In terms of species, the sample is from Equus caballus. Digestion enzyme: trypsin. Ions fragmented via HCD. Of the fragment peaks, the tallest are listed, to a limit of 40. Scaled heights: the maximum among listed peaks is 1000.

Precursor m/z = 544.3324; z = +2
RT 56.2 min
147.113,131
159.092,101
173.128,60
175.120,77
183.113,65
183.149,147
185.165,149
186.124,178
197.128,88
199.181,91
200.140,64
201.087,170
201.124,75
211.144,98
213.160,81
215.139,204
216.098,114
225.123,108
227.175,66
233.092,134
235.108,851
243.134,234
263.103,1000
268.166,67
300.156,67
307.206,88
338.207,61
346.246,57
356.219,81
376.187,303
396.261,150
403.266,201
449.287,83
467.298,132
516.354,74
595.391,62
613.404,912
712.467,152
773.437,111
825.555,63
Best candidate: DFLVPIGKAK - 90%
Chemical formula: C52H86N12O13; Calculated mass: 1086.6437 Da; Precursor error: +6.0 ppm; Bonds covered: 7 of 9; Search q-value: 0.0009; Observed mass: 1086.650 Da; Order taken from the database: D1-F2, K8-A9
Annotated peaks:
| m/z | ion |
|---|---|
| 263.103 | b_2 |
| 613.404 | y_6 |
| 235.108 | a_2 |
| 376.187 | b_3 |
| 403.266 | y_4 |
| 186.124 | int. GK |
| 712.467 | y_7 |
| 396.261 | int. PIGK |
| 185.165 | int. LV-CO |
| 183.149 | int. PI-CO |
| 467.298 | int. PIGKA |
| 147.113 | y_1 |
| 211.144 | int. PI |
| 197.128 | int. VP |
| 307.206 | y_6²⁺ |
| 213.160 | int. LV |
| 201.124 | y_2-NH3 |
| 516.354 | y_5 |
| 268.166 | int. PIG |
| 200.140 | y_2-H2O |
| 825.555 | y_8 |
| 346.246 | y_3 |